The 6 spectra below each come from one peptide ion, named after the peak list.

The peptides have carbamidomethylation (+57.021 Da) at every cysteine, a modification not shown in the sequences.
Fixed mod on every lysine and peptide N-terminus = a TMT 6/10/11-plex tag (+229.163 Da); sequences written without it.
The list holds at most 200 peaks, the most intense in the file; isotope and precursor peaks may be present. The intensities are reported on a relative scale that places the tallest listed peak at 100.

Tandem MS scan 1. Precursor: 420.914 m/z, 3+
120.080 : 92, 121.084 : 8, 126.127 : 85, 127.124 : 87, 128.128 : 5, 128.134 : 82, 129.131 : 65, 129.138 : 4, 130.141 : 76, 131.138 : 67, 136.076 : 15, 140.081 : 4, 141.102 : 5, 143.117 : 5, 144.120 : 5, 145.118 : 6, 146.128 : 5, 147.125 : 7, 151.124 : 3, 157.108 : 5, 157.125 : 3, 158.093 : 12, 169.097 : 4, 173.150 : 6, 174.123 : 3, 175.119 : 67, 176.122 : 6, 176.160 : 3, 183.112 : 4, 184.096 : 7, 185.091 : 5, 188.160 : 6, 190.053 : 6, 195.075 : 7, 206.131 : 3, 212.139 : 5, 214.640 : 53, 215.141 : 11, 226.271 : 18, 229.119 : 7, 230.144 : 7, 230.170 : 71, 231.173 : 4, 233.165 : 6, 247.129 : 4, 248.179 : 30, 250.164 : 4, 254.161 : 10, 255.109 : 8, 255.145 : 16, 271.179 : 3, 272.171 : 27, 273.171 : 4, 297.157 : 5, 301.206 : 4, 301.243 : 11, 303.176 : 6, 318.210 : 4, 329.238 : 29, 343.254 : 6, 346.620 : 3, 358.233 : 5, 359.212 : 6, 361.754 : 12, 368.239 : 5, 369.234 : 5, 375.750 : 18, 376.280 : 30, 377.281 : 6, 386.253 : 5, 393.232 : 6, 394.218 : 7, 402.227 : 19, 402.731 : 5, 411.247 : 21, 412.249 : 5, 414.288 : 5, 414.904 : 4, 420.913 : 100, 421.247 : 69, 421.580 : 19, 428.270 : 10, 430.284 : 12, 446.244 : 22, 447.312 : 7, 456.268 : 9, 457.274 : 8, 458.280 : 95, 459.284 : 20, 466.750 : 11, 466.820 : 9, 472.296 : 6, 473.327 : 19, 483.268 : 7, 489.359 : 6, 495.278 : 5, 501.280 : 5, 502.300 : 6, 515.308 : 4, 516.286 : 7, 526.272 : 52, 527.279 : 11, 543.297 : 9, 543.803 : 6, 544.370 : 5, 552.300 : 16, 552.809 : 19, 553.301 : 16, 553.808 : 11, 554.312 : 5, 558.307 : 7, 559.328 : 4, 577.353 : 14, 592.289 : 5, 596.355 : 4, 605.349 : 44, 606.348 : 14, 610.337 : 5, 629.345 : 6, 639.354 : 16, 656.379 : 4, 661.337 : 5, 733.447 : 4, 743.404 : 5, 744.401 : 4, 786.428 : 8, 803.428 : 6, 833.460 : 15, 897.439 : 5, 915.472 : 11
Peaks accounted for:
* 175.119 = y_1
* 272.171 = y_2
* 428.270 = y_3
* 214.640 = y_3++
* 543.297 = y_4
* 656.379 = y_5
* 402.227 = y_6++
* 466.750 = y_7++
* 329.238 = b_1
* 458.280 = b_2
* 605.349 = b_3
* 833.460 = b_5
* 495.278 = b_6++
* 157.108 = y_1-H2O
* 158.093 = y_1-NH3
* 254.161 = y_2-H2O
* 255.145 = y_2-NH3
* 411.247 = y_3-NH3
* 526.272 = y_4-NH3
* 639.354 = y_5-NH3
* 786.428 = y_6-NH3
* 915.472 = y_7-NH3
* 301.243 = a_1
* 430.284 = a_2
* 577.353 = a_3
* 414.904 = parent-H2O+++
* 420.913 = parent+++
* 229.119 = int(ID)
* 120.080 = imm. F
* 230.170 = whole tag
* 126.127 = tag reporter
* 127.124 = tag reporter
* 128.128 = tag reporter
* 128.134 = tag reporter
* 129.131 = tag reporter
* 129.138 = tag reporter
* 130.141 = tag reporter
* 131.138 = tag reporter
* 121.084 = imm. F 13C
* 176.122 = y_1 13C
* 215.141 = y_3++ 13C
* 231.173 = whole tag 13C
* 402.731 = y_6++ 13C
* 412.249 = y_3-NH3 13C
* 421.247 = parent+++ 13C
* 421.580 = parent+++ 13C2
* 459.284 = b_2 13C
* 527.279 = y_4-NH3 13C
* 606.348 = b_3 13C
Likeliest peptide: VEFIDRPR (0.99)
Mods: only the fixed ones; Calculated monoisotopic mass: 1259.7189 Da; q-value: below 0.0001

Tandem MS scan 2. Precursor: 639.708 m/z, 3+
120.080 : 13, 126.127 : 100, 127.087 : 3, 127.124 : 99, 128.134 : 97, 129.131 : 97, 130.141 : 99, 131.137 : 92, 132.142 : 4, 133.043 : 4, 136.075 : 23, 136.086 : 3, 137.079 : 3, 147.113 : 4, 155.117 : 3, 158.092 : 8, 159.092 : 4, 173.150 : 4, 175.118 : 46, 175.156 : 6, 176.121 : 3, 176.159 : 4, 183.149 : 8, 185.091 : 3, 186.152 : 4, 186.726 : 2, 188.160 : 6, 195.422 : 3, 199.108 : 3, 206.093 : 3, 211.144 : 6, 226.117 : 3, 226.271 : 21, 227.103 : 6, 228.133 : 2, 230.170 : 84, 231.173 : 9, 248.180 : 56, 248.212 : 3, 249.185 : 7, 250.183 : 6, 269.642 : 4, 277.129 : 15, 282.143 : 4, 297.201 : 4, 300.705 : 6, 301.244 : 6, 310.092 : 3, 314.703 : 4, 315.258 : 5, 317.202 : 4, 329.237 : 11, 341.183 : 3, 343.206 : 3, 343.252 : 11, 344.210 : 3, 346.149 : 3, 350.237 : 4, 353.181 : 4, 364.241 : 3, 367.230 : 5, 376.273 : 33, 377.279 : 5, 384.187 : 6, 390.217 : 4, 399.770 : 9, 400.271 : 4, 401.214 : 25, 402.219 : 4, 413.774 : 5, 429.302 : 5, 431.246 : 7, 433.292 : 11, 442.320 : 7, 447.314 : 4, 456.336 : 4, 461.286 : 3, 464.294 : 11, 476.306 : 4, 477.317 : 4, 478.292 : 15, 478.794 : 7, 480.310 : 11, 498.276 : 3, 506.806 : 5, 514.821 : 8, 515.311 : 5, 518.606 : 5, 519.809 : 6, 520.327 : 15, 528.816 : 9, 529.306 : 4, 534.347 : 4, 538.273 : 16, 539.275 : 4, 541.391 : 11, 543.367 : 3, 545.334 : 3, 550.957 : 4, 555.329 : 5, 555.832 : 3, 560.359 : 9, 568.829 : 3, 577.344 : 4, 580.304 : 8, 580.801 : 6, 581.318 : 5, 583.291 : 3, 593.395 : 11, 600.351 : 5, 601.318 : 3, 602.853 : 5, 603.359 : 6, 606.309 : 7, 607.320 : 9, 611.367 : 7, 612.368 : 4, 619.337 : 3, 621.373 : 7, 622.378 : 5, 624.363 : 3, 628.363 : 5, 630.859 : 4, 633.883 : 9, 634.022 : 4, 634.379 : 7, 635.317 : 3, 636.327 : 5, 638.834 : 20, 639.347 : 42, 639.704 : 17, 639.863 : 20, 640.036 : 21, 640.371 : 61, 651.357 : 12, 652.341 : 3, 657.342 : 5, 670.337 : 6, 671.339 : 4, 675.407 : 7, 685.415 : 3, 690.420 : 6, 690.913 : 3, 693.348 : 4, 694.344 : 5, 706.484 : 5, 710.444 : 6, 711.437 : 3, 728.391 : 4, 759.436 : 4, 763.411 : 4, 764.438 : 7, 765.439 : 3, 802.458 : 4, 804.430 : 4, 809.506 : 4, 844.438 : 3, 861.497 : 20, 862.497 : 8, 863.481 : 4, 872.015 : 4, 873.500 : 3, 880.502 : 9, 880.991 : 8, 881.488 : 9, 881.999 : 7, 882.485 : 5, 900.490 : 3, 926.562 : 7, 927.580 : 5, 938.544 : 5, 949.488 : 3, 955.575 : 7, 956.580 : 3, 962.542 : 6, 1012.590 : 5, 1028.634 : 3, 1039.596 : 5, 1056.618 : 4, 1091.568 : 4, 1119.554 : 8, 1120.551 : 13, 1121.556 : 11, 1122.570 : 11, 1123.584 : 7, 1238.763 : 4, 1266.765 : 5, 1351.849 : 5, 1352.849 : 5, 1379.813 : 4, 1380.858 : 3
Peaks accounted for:
* 175.118 = y_1
* 401.214 = y_3
* 538.273 = y_4
* 269.642 = y_4++
* 651.357 = y_5
* 764.438 = y_6
* 861.497 = y_7
* 431.246 = y_7++
* 962.542 = y_8
* 1091.568 = y_9
* 343.252 = b_1
* 250.183 = b_2++
* 314.703 = b_3++
* 364.241 = b_4++
* 413.774 = b_5++
* 955.575 = b_6
* 478.292 = b_6++
* 1056.618 = b_7
* 528.816 = b_7++
* 577.344 = b_8++
* 1266.765 = b_9
* 633.883 = b_9++
* 690.420 = b_10++
* 872.015 = b_13++
* 158.092 = y_1-NH3
* 384.187 = y_3-NH3
* 611.367 = b_3-NH3
* 710.444 = b_4-NH3
* 809.506 = b_5-NH3
* 938.544 = b_6-NH3
* 1039.596 = b_7-NH3
* 519.809 = b_7-H2O++
* 568.829 = b_8-NH3++
* 863.481 = b_13-NH3++
* 315.258 = a_1
* 927.580 = a_6
* 1028.634 = a_7
* 1238.763 = a_9
* 634.022 = parent-NH3+++
* 461.286 = int(PLLH)
* 230.170 = whole tag
* 126.127 = tag reporter
* 127.124 = tag reporter
* 128.134 = tag reporter
* 129.131 = tag reporter
* 130.141 = tag reporter
* 131.137 = tag reporter
* 132.142 = tag reporter 13C
* 176.121 = y_1 13C
* 231.173 = whole tag 13C
* 402.219 = y_3 13C
* 478.794 = b_6++ 13C
* 539.275 = y_4 13C
* 612.368 = b_3-NH3 13C
* 634.379 = b_9++ 13C
* 765.439 = y_6 13C
* 862.497 = y_7 13C
* 956.580 = b_6 13C
Likeliest peptide: LREVVETPLLHPER (0.99)
Mods: only the fixed ones; Calculated monoisotopic mass: 1916.1046 Da; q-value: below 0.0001

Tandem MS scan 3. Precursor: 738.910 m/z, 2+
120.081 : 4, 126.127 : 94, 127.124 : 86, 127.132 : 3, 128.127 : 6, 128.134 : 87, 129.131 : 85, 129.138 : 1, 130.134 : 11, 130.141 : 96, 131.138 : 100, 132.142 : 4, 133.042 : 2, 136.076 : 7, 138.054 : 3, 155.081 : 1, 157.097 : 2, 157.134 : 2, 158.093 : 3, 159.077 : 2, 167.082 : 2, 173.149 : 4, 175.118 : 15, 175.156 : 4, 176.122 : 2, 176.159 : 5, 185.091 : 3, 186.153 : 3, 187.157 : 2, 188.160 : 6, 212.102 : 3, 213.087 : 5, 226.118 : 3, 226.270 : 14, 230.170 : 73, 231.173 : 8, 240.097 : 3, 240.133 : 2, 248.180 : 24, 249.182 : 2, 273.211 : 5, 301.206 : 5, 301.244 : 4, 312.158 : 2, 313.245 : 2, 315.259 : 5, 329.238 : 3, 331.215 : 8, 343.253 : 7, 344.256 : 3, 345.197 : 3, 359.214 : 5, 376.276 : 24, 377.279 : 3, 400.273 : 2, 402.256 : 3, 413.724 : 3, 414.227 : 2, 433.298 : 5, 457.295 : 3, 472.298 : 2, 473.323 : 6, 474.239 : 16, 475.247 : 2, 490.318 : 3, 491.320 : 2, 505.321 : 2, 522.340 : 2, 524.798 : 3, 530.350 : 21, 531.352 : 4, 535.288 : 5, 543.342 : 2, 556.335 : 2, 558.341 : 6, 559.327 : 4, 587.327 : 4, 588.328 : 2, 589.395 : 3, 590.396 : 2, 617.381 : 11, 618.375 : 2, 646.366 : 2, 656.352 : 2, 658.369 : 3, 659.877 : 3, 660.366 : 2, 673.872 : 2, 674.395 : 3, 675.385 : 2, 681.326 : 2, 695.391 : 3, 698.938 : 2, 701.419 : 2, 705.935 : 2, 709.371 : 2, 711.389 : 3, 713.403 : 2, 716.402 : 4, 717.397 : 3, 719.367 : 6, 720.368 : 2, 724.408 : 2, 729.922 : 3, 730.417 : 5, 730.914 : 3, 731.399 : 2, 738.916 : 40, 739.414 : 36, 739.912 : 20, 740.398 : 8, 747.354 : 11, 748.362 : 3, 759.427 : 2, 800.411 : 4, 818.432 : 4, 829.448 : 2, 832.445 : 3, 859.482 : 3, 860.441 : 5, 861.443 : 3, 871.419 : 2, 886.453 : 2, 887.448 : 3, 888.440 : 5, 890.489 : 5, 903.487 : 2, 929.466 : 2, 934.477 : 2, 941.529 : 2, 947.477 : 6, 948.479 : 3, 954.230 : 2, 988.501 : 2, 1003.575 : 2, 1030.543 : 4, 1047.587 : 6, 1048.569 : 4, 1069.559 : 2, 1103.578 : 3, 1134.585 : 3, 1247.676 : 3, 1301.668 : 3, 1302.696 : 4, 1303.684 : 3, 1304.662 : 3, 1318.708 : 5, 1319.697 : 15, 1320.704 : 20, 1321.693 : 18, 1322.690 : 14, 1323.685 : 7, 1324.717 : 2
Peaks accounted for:
* 376.276 = y_1
* 433.298 = y_2
* 530.350 = y_3
* 617.381 = y_4
* 890.489 = y_6
* 1003.575 = y_7
* 359.214 = b_1
* 474.239 = b_2
* 587.327 = b_3
* 747.354 = b_4
* 860.441 = b_5
* 947.477 = b_6
* 929.466 = b_6-H2O
* 331.215 = a_1
* 559.327 = a_3
* 832.445 = a_5
* 133.042 = imm. C(cam)
* 230.170 = whole tag
* 126.127 = tag reporter
* 127.124 = tag reporter
* 127.132 = tag reporter
* 128.127 = tag reporter
* 128.134 = tag reporter
* 129.131 = tag reporter
* 129.138 = tag reporter
* 130.134 = tag reporter
* 130.141 = tag reporter
* 131.138 = tag reporter
* 132.142 = tag reporter 13C
* 231.173 = whole tag 13C
* 377.279 = y_1 13C
* 531.352 = y_3 13C
* 588.328 = b_3 13C
* 748.362 = b_4 13C
* 861.443 = b_5 13C
* 948.479 = b_6 13C
Likeliest peptide: EDLCISPGK (0.99)
Mods: only the fixed ones; Calculated monoisotopic mass: 1475.8060 Da; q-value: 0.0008

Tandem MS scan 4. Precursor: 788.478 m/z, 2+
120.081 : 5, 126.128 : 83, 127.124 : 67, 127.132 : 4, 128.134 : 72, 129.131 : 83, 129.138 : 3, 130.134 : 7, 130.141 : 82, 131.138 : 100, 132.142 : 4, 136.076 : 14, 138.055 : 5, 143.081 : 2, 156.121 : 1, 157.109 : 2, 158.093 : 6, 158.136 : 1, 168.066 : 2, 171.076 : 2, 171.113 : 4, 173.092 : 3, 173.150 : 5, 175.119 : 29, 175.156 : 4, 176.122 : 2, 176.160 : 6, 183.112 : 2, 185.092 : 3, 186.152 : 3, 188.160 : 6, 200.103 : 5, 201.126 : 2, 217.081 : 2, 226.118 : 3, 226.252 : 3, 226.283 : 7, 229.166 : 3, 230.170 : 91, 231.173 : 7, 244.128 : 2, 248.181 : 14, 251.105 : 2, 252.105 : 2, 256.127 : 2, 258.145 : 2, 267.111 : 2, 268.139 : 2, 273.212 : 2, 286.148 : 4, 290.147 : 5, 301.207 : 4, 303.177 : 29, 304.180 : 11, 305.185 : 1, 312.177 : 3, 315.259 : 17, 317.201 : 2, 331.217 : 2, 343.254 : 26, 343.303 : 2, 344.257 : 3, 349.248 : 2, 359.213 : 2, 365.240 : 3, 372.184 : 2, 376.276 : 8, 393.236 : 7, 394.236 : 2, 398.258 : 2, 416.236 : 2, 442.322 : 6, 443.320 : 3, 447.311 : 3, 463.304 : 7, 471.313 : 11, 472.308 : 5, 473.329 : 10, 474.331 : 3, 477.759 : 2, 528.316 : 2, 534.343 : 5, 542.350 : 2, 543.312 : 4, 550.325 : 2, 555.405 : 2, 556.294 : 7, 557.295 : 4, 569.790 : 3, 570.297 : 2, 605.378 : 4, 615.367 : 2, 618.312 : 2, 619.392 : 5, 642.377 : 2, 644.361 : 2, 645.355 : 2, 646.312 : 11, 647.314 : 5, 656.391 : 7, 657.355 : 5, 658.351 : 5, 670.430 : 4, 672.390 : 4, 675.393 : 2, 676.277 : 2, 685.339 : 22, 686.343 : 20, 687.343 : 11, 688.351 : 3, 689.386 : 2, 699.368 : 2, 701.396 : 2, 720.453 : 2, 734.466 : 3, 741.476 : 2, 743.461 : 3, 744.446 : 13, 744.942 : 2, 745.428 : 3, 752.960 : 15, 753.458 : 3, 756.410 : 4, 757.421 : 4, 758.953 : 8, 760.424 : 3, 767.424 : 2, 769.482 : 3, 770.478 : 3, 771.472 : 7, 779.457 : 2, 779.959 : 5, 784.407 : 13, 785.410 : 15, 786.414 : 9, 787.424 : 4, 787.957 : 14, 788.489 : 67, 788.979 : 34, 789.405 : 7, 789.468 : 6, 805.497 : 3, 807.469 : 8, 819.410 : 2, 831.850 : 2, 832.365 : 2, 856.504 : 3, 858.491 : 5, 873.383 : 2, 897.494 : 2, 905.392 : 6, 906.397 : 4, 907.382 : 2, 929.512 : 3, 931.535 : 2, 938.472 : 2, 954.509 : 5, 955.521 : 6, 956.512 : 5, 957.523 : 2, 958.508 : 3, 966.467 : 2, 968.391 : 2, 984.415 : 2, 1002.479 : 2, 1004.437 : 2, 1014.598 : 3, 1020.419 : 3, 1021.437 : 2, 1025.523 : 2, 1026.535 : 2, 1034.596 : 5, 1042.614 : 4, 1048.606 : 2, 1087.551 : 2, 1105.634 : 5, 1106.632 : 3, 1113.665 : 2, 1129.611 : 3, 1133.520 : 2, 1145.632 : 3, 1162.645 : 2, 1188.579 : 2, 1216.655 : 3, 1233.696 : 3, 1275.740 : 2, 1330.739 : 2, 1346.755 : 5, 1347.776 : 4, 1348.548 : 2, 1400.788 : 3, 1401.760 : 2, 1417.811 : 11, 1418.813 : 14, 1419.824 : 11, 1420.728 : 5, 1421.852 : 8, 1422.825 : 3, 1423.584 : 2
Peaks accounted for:
* 376.276 = y_1
* 463.304 = y_2
* 619.392 = y_4
* 720.453 = y_5
* 807.469 = y_6
* 1034.596 = y_8
* 1105.634 = y_9
* 1233.696 = y_10
* 343.254 = b_1
* 471.313 = b_2
* 542.350 = b_3
* 656.391 = b_4
* 769.482 = b_5
* 856.504 = b_6
* 1014.598 = b_8
* 1113.665 = b_9
* 1216.655 = y_10-NH3
* 315.259 = a_1
* 741.476 = a_5
* 779.457 = parent-H2O++
* 779.959 = parent-NH3++
* 230.170 = whole tag
* 126.128 = tag reporter
* 127.124 = tag reporter
* 127.132 = tag reporter
* 128.134 = tag reporter
* 129.131 = tag reporter
* 129.138 = tag reporter
* 130.134 = tag reporter
* 130.141 = tag reporter
* 131.138 = tag reporter
* 132.142 = tag reporter 13C
* 231.173 = whole tag 13C
* 344.257 = b_1 13C
* 770.478 = b_5 13C
* 1106.632 = y_9 13C
Likeliest peptide: LQANISTGVSK (0.99)
Mods: only the fixed ones; Calculated monoisotopic mass: 1574.9398 Da; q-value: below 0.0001

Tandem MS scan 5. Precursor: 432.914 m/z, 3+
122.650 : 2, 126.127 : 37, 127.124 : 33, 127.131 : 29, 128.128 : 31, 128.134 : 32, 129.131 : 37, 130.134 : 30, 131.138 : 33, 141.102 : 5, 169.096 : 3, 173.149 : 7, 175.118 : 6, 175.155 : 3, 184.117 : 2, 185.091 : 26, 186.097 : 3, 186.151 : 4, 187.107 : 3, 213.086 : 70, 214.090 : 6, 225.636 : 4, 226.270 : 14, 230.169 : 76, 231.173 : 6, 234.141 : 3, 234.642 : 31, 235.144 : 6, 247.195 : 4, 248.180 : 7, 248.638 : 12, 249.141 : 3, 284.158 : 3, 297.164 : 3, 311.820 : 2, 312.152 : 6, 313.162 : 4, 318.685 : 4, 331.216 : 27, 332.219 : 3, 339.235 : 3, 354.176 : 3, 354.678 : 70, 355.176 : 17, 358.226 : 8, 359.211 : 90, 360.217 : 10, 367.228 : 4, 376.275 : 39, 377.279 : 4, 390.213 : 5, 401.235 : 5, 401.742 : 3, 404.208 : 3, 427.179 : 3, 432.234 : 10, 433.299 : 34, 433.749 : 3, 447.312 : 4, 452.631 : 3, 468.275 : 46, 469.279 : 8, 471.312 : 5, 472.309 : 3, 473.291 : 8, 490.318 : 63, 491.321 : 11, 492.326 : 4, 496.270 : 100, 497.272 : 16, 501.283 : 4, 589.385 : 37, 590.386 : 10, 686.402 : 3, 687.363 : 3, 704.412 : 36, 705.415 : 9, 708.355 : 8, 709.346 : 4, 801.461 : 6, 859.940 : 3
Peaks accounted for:
* 376.275 = y_1
* 490.318 = y_2
* 589.385 = y_3
* 704.412 = y_4
* 801.461 = y_5
* 401.235 = y_5++
* 359.211 = b_1
* 496.270 = b_2
* 248.638 = b_2++
* 297.164 = b_3++
* 708.355 = b_4
* 354.678 = b_4++
* 404.208 = b_5++
* 472.309 = y_2-H2O
* 473.291 = y_2-NH3
* 686.402 = y_4-H2O
* 331.216 = a_1
* 468.275 = a_2
* 185.091 = int(PD-CO)
* 213.086 = int(PD)
* 312.152 = int(PDV)
* 230.169 = whole tag
* 126.127 = tag reporter
* 127.124 = tag reporter
* 127.131 = tag reporter
* 128.128 = tag reporter
* 128.134 = tag reporter
* 129.131 = tag reporter
* 130.134 = tag reporter
* 131.138 = tag reporter
* 186.097 = int(PD-CO) 13C
* 214.090 = int(PD) 13C
* 231.173 = whole tag 13C
* 249.141 = b_2++ 13C
* 332.219 = a_1 13C
* 360.217 = b_1 13C
* 377.279 = y_1 13C
* 469.279 = a_2 13C
* 491.321 = y_2 13C
* 492.326 = y_2 13C2
* 497.272 = b_2 13C
* 590.386 = y_3 13C
* 705.415 = y_4 13C
Likeliest peptide: EHPDVNK (0.99)
Mods: only the fixed ones; Calculated monoisotopic mass: 1295.7239 Da; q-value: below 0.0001

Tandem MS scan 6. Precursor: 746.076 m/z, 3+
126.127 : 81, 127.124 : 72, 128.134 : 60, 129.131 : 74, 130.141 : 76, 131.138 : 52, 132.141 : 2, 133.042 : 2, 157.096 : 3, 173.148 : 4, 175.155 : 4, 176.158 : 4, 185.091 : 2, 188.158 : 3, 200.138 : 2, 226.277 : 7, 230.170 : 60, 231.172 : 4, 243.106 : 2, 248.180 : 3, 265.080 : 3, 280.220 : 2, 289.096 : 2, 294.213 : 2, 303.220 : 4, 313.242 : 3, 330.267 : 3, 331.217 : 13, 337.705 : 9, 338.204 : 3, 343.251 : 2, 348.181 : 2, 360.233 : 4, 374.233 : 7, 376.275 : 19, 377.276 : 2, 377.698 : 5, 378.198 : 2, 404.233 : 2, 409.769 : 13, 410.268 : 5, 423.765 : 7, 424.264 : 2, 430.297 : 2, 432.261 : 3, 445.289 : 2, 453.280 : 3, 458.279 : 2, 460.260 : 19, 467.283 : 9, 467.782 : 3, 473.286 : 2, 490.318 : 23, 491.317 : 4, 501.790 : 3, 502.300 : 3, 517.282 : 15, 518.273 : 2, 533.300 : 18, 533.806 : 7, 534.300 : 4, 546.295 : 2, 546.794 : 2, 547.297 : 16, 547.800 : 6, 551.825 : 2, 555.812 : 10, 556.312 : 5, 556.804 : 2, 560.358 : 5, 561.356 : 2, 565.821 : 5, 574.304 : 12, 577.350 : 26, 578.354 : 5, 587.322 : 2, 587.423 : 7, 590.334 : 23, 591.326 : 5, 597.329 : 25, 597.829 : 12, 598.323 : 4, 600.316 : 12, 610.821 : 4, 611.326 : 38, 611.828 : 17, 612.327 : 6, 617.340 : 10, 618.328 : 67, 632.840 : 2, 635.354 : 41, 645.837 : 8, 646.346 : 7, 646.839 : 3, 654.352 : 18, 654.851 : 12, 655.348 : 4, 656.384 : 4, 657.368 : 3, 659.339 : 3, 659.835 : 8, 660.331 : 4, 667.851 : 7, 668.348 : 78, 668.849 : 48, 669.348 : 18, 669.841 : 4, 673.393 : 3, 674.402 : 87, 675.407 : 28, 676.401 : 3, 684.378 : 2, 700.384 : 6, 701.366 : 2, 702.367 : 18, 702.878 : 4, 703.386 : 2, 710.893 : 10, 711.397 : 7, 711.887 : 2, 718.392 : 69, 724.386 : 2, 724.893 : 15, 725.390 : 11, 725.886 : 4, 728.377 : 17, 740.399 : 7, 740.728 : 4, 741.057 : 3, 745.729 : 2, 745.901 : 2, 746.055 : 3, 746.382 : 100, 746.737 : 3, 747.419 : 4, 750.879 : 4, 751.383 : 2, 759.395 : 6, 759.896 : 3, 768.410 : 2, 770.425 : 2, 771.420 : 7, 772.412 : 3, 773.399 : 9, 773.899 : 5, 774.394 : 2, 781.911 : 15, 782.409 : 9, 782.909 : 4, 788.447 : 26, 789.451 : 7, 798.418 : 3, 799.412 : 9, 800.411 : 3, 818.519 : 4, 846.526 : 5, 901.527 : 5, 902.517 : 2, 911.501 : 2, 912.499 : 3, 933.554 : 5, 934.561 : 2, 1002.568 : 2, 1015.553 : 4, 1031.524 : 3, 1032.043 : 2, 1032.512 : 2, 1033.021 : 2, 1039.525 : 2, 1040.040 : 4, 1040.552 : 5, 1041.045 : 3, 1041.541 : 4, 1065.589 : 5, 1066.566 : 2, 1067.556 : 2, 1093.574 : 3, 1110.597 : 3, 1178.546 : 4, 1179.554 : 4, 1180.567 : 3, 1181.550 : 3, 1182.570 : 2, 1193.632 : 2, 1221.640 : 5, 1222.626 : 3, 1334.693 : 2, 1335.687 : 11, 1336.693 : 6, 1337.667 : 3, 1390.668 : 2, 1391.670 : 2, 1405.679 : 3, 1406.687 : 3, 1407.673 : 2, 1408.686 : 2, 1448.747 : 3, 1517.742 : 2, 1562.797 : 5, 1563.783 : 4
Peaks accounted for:
* 376.275 = y_1
* 490.318 = y_2
* 577.350 = y_3
* 674.402 = y_4
* 337.705 = y_4++
* 788.447 = y_5
* 901.527 = y_6
* 587.423 = b_1
* 294.213 = b_1++
* 374.233 = b_2++
* 846.526 = b_3
* 423.765 = b_3++
* 933.554 = b_4
* 467.283 = b_4++
* 1093.574 = b_5
* 547.297 = b_5++
* 1221.640 = b_6
* 611.326 = b_6++
* 1335.687 = b_7
* 668.348 = b_7++
* 724.893 = b_8++
* 1562.797 = b_9
* 781.911 = b_9++
* 473.286 = y_2-NH3
* 656.384 = y_4-H2O
* 657.368 = y_4-NH3
* 770.425 = y_5-H2O
* 771.420 = y_5-NH3
* 458.279 = b_4-H2O++
* 659.339 = b_7-H2O++
* 659.835 = b_7-NH3++
* 773.399 = b_9-NH3++
* 818.519 = a_3
* 1065.589 = a_5
* 740.399 = parent-NH3+++
* 157.096 = int(PS-CO)
* 185.091 = int(PS)
* 243.106 = int(QN)
* 289.096 = int(CQ)
* 133.042 = imm. C(cam)
* 230.170 = whole tag
* 126.127 = tag reporter
* 127.124 = tag reporter
* 128.134 = tag reporter
* 129.131 = tag reporter
* 130.141 = tag reporter
* 131.138 = tag reporter
* 132.141 = tag reporter 13C
* 231.172 = whole tag 13C
* 338.204 = y_4++ 13C
* 377.276 = y_1 13C
* 424.264 = b_3++ 13C
* 467.782 = b_4++ 13C
* 491.317 = y_2 13C
* 547.800 = b_5++ 13C
* 578.354 = y_3 13C
* 611.828 = b_6++ 13C
* 612.327 = b_6++ 13C2
* 660.331 = b_7-NH3++ 13C
* 668.849 = b_7++ 13C
* 669.348 = b_7++ 13C2
* 675.407 = y_4 13C
* 725.390 = b_8++ 13C
* 725.886 = b_8++ 13C2
* 740.728 = parent-NH3+++ 13C
* 741.057 = parent-NH3+++ 13C2
* 773.899 = b_9-NH3++ 13C
* 774.394 = b_9-NH3++ 13C2
* 782.409 = b_9++ 13C
* 782.909 = b_9++ 13C2
* 789.451 = y_5 13C
* 934.561 = b_4 13C
* 1336.693 = b_7 13C
Likeliest peptide: KCVSCQNLNPSNK (0.99)
Mods: only the fixed ones; Calculated monoisotopic mass: 2235.2072 Da; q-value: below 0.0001

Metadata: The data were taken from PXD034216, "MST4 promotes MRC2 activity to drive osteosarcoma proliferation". Material from Homo sapiens was analysed. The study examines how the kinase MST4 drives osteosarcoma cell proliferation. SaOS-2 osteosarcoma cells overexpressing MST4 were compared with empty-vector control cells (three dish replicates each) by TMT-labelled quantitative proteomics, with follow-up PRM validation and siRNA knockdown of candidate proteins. Recorded for this sample: strain: SaOS-2; material: osteosarcoma cells; tmt mix: MST4 overexpression and empty vector control, three replicates each. Proteins were digested with trypsin. The measurements used Orbitrap Fusion as the mass spectrometer and HCD for fragmentation.